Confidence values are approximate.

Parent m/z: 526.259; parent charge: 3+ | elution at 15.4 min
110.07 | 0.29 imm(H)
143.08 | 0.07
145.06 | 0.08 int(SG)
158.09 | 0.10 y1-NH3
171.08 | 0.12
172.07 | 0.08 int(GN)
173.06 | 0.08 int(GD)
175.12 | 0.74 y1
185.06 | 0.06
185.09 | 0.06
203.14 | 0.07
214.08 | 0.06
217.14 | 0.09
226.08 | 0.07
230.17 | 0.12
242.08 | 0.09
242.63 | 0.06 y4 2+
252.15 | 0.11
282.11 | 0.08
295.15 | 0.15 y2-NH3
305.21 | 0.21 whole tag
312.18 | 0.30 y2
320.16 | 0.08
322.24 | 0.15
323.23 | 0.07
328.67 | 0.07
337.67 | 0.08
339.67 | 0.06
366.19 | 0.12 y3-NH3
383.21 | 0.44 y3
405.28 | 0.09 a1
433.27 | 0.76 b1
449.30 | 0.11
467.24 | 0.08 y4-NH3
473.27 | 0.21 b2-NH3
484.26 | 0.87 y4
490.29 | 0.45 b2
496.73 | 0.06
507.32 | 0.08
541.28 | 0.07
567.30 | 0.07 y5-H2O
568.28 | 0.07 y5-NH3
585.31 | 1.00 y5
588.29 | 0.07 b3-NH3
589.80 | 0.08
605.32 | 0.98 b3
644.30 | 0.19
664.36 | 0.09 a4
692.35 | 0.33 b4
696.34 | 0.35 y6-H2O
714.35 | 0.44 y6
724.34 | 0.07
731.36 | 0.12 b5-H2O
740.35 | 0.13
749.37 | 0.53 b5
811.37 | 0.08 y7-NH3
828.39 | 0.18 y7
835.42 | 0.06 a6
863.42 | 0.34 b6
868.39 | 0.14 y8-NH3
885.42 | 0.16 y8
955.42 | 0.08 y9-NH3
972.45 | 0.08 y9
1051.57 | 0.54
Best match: (+304.21)-QGDSGNETTAHR (prob. 99%)
Molecular formula: C56[13C]7H102N20[15N]2O25
Theoretical neutral mass: 1575.7562 Da
Explained intensity: 78%
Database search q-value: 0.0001
From protein: CKLF-like MARVEL transmembrane domain-containing protein 3 (Cmtm3, Q99LJ5)
Protein positions: 160-171
Order taken from the database: none

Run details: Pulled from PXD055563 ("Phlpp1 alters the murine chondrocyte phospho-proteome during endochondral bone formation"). The sample material stems from Mus musculus. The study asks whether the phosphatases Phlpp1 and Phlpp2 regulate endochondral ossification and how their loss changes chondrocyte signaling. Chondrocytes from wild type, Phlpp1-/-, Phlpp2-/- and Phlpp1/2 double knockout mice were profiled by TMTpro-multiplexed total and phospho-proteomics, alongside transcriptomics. Experimental condition: material: chondrocytes; extract: total protein (unenriched); fraction: 07. Enzyme used for proteolysis: trypsin. Source instrument: Orbitrap Fusion Lumos.